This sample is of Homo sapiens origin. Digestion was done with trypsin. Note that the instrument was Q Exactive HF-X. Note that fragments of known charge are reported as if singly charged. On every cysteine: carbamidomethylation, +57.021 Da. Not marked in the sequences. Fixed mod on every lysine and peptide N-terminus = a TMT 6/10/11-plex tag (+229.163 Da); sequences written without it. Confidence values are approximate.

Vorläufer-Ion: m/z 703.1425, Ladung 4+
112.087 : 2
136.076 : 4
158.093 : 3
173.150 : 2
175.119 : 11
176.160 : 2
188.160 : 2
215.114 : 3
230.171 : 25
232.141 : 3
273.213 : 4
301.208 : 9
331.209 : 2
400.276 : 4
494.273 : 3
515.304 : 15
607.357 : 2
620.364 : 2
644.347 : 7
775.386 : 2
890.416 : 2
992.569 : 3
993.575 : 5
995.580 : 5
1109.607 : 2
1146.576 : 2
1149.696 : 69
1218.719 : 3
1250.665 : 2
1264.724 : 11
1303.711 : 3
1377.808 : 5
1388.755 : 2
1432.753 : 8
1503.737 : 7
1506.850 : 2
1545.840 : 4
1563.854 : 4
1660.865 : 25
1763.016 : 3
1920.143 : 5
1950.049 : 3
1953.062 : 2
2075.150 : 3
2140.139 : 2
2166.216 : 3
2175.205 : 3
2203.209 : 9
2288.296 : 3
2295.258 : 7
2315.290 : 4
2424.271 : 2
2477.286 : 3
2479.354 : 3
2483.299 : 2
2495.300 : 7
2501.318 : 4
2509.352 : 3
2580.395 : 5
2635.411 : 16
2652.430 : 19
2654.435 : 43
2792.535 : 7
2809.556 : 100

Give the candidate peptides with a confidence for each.
AVDEMNGKELN[+0.9840]GKQIYVGR
Chance of being right: 99%

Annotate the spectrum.
175.12 [y_1+ +R] | 232.14 [y_2+ +G] | 331.21 [y_3+ +V] | 494.27 [y_4+ +Y] | 607.36 [y_5+ +I] | 1149.70 [y_8+ +GKQ] | 1264.72 [y_9+ +N[+0.9840]] | 1377.81 [y_10+ +L] | 1506.85 [y_11+ +E] | 2166.22 [y_15+] | 2295.26 [y_16+ +E] | 2509.35 [y_18+ +VD] | 301.21 [b_1+ +A] | 400.28 [b_2+ +V] | 515.30 [b_3+ +D] | 644.35 [b_4+ +E] | 775.39 [b_5+ +M] | 1303.71 [b_8+ +NGK] | 1432.75 [b_9+ +E] | 1545.84 [b_10+ +L] | 1660.87 [b_11+ +N[+0.9840]] | 2075.15 [b_13+ +GK] | 2203.21 [b_14+ +Q] | 2479.35 [b_16+ +IY] | 158.09 [y_1-NH3+] | 215.11 [y_2-NH3+] | 273.21 [a_1+] | 2175.21 [a_14+] | 2809.56 [precursor+] | 112.09 [imm. R-NH3] | 136.08 [imm. Y] | 230.17 [cleaved tag]

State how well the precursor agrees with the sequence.
The computed m/z is 703.1426; the error is therefore -0.1 ppm.

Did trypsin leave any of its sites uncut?
Yes: after K8 and K13 (2 in all).